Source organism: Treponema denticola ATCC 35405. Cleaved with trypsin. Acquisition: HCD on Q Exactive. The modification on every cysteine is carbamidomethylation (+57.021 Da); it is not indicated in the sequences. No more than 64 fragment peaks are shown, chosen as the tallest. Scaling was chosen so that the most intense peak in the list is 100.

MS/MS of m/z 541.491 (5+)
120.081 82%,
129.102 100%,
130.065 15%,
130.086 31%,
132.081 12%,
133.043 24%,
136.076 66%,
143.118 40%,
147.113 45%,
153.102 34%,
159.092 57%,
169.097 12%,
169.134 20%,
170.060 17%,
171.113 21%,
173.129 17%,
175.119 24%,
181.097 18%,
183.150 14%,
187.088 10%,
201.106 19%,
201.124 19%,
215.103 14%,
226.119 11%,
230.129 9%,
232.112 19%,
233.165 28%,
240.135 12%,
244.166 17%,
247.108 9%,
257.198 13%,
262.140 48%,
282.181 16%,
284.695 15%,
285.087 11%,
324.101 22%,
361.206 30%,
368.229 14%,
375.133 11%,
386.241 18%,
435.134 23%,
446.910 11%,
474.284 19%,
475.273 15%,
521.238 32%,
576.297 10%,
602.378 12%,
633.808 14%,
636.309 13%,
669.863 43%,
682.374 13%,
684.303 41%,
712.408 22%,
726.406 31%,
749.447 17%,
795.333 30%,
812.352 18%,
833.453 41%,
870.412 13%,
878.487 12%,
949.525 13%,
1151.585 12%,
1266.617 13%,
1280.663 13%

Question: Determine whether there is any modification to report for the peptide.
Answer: No modification to report.

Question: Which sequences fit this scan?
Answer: KKEPISIAYHGNIVDLLQYCVDK (99%)

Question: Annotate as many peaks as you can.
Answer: 147.113 -> y1+; 262.140 -> y2+; 361.206 -> y3+; 521.238 -> y4+; 684.303 -> y5+; 257.198 -> b2+; 129.102 -> b2++; 386.241 -> b3+; 669.863 -> b12++; 446.910 -> b12+++; 726.406 -> b13++; 833.453 -> b15++; 130.086 -> y1-NH3+; 795.333 -> y6-NH3+; 368.229 -> b3-H2O+; 173.129 -> int(IS-CO); 201.124 -> int(IS); 215.103 -> int(VD); 324.101 -> int(YC); 375.133 -> int(CVD); 133.043 -> imm(C(cam)); 136.076 -> imm(Y)

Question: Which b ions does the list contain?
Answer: b2, b3, b12, b13 and b15.